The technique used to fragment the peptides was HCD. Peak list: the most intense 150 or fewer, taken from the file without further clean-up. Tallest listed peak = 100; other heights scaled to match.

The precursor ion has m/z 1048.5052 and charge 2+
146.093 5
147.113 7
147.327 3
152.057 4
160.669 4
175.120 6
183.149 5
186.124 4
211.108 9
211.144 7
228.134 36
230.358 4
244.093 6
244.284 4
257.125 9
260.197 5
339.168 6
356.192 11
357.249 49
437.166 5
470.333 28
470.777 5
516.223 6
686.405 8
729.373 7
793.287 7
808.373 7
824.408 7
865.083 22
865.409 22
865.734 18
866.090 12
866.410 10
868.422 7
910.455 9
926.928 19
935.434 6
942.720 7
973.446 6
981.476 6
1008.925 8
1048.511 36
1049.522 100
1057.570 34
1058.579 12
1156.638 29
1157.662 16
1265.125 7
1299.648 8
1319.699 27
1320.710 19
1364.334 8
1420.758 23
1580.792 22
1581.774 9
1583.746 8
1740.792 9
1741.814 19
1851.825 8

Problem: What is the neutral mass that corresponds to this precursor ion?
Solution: It is 2094.996 Da, since (m/z − 1.00728) × 2 gives that value.

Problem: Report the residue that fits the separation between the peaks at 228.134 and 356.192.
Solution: Gap: 128.058 | Match: glutamine (Q) | Residue mass: 128.059

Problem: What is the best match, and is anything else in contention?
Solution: VQQC[+57.0215]C[+57.0215]TYVEEITDLPIK
Match probability: 99%

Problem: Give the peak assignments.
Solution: 147.113 y1, 260.197 y2, 357.249 y3, 470.333 y4, 686.405 y6, 1057.570 y9, 1156.638 y10, 1319.699 y11, 1420.758 y12, 1580.792 y13, 1740.792 y14, 228.134 b2, 356.192 b3, 516.223 b4, 1851.825 y15-NH3, 211.108 b2-NH3, 339.168 b3-NH3, 1048.511 p++, 183.149 int LP-CO, 211.144 int LP, 257.125 int QQ, 1058.579 y9 isotope, 1320.710 y11 isotope

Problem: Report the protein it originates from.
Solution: 26S proteasome non-ATPase regulatory subunit 12 (PSMD12, O00232), residues 105 to 121.